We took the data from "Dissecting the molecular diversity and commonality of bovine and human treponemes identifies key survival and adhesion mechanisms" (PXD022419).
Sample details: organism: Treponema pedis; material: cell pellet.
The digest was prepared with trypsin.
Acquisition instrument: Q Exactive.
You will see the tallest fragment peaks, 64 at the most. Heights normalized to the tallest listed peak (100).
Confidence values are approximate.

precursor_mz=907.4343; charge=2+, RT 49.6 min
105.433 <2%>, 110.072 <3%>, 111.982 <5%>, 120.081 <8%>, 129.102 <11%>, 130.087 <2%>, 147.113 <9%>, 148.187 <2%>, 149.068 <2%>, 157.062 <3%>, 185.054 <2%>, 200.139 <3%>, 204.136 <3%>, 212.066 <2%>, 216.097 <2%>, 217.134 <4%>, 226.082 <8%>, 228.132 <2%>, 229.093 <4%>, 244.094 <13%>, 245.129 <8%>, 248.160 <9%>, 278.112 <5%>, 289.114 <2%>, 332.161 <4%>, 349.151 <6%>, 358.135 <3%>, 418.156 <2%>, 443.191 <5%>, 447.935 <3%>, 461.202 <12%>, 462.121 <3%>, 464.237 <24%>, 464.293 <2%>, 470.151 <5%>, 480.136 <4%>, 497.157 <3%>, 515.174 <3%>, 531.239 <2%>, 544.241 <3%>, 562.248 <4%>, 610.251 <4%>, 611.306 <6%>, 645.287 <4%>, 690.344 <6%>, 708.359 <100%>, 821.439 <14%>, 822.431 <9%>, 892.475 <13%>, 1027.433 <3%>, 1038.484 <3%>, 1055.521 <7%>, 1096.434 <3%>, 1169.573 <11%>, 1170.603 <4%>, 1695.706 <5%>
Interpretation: SSNENLNYALPFSETK, 0.99
Modifications: none
Mass error: +0.6 ppm
Cleavages seen: 11 of 15
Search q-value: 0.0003
Residues whose order the peaks leave open: S1-N3, N5-L6, S13-E14
Fragment annotation: 147.11 [y1 +K], 248.16 [y2 +T], 464.24 [y4 +SE], 611.31 [y5 +F], 708.36 [y6 +P], 821.44 [y7 +L], 892.48 [y8 +A], 1055.52 [y9 +Y], 1169.57 [y10 +N], 289.11 [b3 +SSN], 418.16 [b4 +E], 645.29 [b6 +NL], 129.10 [y1-H2O], 130.09 [y1-NH3], 690.34 [y6-H2O], 157.06 [b2-H2O], 515.17 [b5-NH3], 200.14 [internal NL-CO], 216.10 [internal NE-CO], 217.13 [internal PF-CO], 226.08 [internal NE-H2O], 228.13 [internal NL], 244.09 [internal NE], 245.13 [internal PF], 278.11 [internal NY], 332.16 [internal PFS], 349.15 [internal NYA], 358.14 [internal NEN], 461.20 [internal PFSE], 562.25 [internal PFSET], 120.08 [immonium F]